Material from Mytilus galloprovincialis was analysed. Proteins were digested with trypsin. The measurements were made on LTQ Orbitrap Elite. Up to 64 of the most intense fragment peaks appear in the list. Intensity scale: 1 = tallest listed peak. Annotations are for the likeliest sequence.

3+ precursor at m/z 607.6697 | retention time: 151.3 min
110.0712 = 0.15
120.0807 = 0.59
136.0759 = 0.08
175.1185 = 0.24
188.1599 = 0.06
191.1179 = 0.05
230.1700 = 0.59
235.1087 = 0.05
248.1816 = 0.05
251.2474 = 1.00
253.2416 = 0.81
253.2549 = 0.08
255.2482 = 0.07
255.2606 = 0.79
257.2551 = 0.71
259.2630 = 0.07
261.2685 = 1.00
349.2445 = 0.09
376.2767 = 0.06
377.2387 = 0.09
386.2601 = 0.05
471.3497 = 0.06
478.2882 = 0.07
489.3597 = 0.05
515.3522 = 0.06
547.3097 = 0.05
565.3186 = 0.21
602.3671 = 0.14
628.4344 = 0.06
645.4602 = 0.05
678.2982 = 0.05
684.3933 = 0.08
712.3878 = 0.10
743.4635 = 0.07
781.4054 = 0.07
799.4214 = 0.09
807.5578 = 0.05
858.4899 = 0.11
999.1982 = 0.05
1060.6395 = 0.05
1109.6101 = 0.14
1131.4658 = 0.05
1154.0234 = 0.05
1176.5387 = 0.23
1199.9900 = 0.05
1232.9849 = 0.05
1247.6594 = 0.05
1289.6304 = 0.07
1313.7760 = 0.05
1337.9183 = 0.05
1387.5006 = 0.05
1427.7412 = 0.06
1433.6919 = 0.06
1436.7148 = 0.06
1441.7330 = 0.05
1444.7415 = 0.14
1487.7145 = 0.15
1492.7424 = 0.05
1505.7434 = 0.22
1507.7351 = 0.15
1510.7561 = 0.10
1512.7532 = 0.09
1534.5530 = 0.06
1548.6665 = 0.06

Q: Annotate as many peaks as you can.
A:
175.12 y1 +R
645.46 y3 +LK(+229.16)
1109.61 y7
1444.74 y10 +TSF
377.24 b1 +(+229.16)-F
478.29 b2 +T
565.32 b3 +S
712.39 b4 +F
799.42 b5 +S
1176.54 b8 +FDD
1289.63 b9 +L
515.35 y2-NH3
628.43 y3-NH3
743.46 y4-NH3
858.49 y5-NH3
1427.74 y10-NH3
547.31 b3-H2O
781.41 b5-H2O
349.24 a1
684.39 a4
120.08 immonium F
230.17 tag ion

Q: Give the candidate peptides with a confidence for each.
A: (+229.16)-FTSFSFDDLK(+229.16)R, 99%

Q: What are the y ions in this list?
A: y1, y3, y7 and y10.

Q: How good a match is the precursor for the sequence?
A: The m/z should be 607.6698 in theory, so the error is -0.1 ppm.

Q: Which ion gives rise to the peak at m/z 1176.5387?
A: m/z 1176.5387 is labelled b8, which refers to the first 8 residues (FTSFSFDD), charge 1+.

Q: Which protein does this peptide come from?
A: Sulfite oxidase (MGAL_10B073929, A0A8B6CNQ4), residues 279 to 289.